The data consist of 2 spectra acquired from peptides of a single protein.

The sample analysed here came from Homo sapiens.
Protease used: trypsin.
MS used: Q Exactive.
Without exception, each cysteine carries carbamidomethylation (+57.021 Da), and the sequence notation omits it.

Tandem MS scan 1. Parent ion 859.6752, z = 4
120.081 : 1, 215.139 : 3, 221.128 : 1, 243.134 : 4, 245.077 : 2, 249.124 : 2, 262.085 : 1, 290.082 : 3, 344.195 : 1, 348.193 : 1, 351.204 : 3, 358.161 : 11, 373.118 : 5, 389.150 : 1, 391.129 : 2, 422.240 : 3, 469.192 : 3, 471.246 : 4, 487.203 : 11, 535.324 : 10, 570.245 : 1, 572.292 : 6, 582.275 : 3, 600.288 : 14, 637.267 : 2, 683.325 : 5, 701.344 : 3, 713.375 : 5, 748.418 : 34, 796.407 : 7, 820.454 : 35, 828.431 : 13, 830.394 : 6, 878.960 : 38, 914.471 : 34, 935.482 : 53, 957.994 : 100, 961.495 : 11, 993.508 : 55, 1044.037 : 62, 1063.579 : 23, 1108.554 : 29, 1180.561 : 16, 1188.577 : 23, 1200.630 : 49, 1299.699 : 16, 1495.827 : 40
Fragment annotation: {"y3": 351.204, "y4": 422.240, "y5": 535.324, "y8": 820.454, "y9": 935.482, "y10": 1063.579, "y11": 1200.630, "y12": 1299.699, "y14": 1495.827, "y14(2+)": 748.418, "y15(2+)": 828.431, "y16(2+)": 878.960, "y17(2+)": 914.471, "y18(2+)": 957.994, "y19(2+)": 993.508, "y20(2+)": 1044.037, "y21(2+)": 1108.554, "y22(2+)": 1188.577, "b2": 243.134, "b3": 358.161, "b4": 487.203, "b5": 600.288, "b6": 713.375, "b8": 961.495, "b4-H2O": 469.192, "b5-H2O": 582.275, "b7-H2O": 796.407, "a2": 215.139, "a5": 572.292, "int(TF-CO)": 221.128, "int(ED)": 245.077, "int(TF)": 249.124, "int(TC)": 262.085, "int(CE)": 290.082, "int(TFV)": 348.193, "int(CET-H2O)": 373.118, "int(VCE)": 389.150, "int(CET)": 391.129, "int(DELI)": 471.246, "imm F": 120.081}
Proposed peptides:
  IEDELITFVCETASATCPVVHKDGIDLAGFK (prob. 0.99)

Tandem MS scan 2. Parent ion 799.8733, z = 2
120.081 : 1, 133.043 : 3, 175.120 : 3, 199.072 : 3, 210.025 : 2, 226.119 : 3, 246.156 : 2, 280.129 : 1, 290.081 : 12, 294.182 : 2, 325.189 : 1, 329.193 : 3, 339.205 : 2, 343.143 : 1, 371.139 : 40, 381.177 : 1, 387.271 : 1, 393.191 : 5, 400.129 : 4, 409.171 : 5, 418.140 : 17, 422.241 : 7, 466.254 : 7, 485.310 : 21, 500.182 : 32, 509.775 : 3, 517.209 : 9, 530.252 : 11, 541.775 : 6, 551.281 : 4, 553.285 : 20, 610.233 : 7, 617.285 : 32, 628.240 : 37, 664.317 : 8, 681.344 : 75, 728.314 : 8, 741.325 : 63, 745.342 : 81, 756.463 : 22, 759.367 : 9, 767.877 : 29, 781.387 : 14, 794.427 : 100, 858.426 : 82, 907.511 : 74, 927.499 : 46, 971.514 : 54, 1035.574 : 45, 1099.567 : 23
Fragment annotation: {"y1": 175.120, "y2": 246.156, "y3": 393.191, "y4": 530.252, "y5": 617.285, "y6": 745.342, "y7": 858.426, "y8": 971.514, "y9": 1099.567, "b3": 371.139, "b4": 500.182, "b5": 628.240, "b6": 741.325, "y3-CH4SO": 329.193, "y4-CH4SO": 466.254, "y5-CH4SO": 553.285, "y6-CH4SO": 681.344, "y6-NH3": 728.314, "y7-CH4SO": 794.427, "y8-CH4SO": 907.511, "y9-CH4SO": 1035.574, "y9-NH3(2+)": 541.775, "b5-H2O": 610.233, "a3": 343.143, "parent-CH4SO(2+)": 767.877, "int(CE)": 290.081, "int(CEQ-H2O)": 400.129, "int(CEQ)": 418.140, "int(VCEQ)": 517.209, "imm C(cam)": 133.043}
Proposed peptides:
  (pyro)-QVCEQLIQSHM(ox)AR (prob. 0.99)

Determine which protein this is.
Collagen alpha-1(XIV) chain (COL14A1, Q05707).